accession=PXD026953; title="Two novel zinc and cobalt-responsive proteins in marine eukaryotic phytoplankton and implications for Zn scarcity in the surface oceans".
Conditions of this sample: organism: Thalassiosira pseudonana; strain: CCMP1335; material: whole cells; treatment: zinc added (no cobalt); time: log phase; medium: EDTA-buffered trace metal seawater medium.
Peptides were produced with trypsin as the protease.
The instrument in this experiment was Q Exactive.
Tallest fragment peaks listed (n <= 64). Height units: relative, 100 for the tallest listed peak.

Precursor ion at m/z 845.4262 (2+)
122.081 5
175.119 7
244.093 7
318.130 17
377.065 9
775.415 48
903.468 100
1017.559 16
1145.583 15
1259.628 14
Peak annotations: 175.119 y1+, 244.093 int. NE, 318.130 b3+, 775.415 y7+, 903.468 y9+, 1145.583 y11+, 1259.628 y12+
Best hit: TTDLNEIGAPVADAFR
Estimated confidence: probable
Mods: none
Molecular formula: C73H116N20O26
Theoretical neutral mass: 1688.8370 Da
Share of listed intensity explained: 88%
Bonds covered: 6 of 15
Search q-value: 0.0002
Order not shown by the fragments: T1-D3, E6-I7, G8-A9, P10-F15